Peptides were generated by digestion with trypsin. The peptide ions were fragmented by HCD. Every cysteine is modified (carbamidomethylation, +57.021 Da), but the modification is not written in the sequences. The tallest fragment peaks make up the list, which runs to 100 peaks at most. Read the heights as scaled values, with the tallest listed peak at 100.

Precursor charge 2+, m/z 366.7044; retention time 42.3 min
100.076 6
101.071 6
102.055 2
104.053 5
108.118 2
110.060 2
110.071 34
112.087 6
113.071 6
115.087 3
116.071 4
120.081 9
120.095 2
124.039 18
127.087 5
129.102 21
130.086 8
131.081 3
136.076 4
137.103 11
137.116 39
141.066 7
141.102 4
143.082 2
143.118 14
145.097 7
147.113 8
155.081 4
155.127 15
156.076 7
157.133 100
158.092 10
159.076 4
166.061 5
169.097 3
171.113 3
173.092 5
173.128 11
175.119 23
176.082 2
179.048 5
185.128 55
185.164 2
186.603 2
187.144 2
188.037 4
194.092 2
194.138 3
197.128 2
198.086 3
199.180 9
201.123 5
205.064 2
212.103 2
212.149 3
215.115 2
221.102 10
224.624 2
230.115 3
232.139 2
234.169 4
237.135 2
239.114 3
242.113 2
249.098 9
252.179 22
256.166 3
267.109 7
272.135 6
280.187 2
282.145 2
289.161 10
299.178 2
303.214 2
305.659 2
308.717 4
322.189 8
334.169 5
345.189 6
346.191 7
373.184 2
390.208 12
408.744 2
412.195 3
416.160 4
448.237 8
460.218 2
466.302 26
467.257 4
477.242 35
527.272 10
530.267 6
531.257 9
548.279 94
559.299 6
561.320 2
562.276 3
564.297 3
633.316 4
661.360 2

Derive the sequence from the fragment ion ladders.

A precursor at m/z 366.7044 with charge 2+ means a neutral mass of 731.394 Da.

For the y series, read from the C-terminus and start from water plus a proton (19.018):
y1 175.119: +156.101 = R
y2 232.139: +57.020 = G
y3 289.161: +57.022 = G
y4 390.208: +101.047 = T
y5 477.242: +87.034 = S
y6 548.279: +71.037 = A
y7 661.360: +113.081 = L/I
From the last y ion to the intact peptide (MH+): 71.04 = A

b series, N-terminal end first, starting from the mass of a proton (1.007):
b2 185.128: +184.121 = possibly A + L/I (order not shown)
b3 256.166: +71.038 = A

With a calculated mass of 731.393 Da, ALASTGGR is the matched peptide. The ladders do not distinguish L from I.

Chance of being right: 99%
Fragment matches: y1+ (175.119); y2+ (232.139); y3+ (289.161); y4+ (390.208); y5+ (477.242); y6+ (548.279); y7+ (661.360); b2+ (185.128); b3+ (256.166); y1-NH3+ (158.092); y2-NH3+ (215.115); y3-NH3+ (272.135); y4-NH3+ (373.184); y4-H2O++ (186.603); y5-NH3+ (460.218); y6-H2O+ (530.267); y6-NH3+ (531.257); a2+ (157.133); int(AS-CO) (131.081); int(AS-H2O) (141.066); int(AS) (159.076); R-NH3 immonium (112.087)